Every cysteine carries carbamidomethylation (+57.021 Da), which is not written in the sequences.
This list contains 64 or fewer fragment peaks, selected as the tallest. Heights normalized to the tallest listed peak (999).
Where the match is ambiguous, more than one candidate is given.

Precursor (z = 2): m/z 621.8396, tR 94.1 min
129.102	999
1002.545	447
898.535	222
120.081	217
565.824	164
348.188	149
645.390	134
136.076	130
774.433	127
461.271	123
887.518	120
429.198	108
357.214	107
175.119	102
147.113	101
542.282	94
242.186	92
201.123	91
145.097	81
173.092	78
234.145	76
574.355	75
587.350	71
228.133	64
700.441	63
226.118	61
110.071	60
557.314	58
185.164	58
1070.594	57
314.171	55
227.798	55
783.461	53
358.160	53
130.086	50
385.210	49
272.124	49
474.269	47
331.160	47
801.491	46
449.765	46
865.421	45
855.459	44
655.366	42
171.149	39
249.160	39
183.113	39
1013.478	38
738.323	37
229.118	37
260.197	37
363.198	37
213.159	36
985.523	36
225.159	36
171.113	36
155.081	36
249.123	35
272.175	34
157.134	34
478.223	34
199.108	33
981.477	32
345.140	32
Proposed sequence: ATGDPTLLELGR [high]
Mods: none
Elemental formula: C53H91N15O19
Cleavages seen: 7 of 11
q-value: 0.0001
Protein match: ER degradation-enhancing alpha-mannosidase-like protein 2 (Edem2, Q8BJT9)
Measured neutral mass: 1241.665 Da
Residues the ladder does not order: A1-T2, G3-D4, E9-G11
Fragment assignments:
129.102	999 "?"
1002.545	447 "?"
898.535	222 "y8"
120.081	217 "?"
565.824	164 "?"
348.188	149 "?"
645.390	134 "?"
136.076	130 "?"
774.433	127 "?"
461.271	123 "?"
887.518	120 "?"
429.198	108 "?"
357.214	107 "?"
175.119	102 "y1"
147.113	101 "?"
542.282	94 "?"
242.186	92 "?"
201.123	91 "?"
145.097	81 "a2"
173.092	78 "b2"
234.145	76 "?"
574.355	75 "?"
587.350	71 "y5"
228.133	64 "?"
700.441	63 "y6"
226.118	61 "?"
110.071	60 "?"
557.314	58 "?"
185.164	58 "?"
1070.594	57 "y10"
314.171	55 "?"
227.798	55 "?"
783.461	53 "y7-H2O"
358.160	53 "?"
130.086	50 "?"
385.210	49 "?"
272.124	49 "?"
474.269	47 "y4"
331.160	47 "?"
801.491	46 "y7"
449.765	46 "y8++"
865.421	45 "?"
855.459	44 "?"
655.366	42 "?"
171.149	39 "?"
249.160	39 "?"
183.113	39 "?"
1013.478	38 "?"
738.323	37 "?"
229.118	37 "?"
260.197	37 "?"
363.198	37 "?"
213.159	36 "?"
985.523	36 "?"
225.159	36 "?"
171.113	36 "?"
155.081	36 "b2-H2O"
249.123	35 "?"
272.175	34 "?"
157.134	34 "?"
478.223	34 "?"
199.108	33 "?"
981.477	32 "?"
345.140	32 "b4"
Probably mixed in: LKDLEALLNSK (2+), giving y1 147.113, y2 234.145, b2 242.186, y3 348.188, b3 357.214, y4 461.271, y5 574.355, y6 645.390, y7 774.433, y8 887.518, y9 1002.545

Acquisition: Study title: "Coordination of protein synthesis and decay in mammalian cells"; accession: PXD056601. The sample originates from Mus musculus. Digestion protease: trypsin. Instrument used: Orbitrap Exploris 480. Fragmentation used: HCD.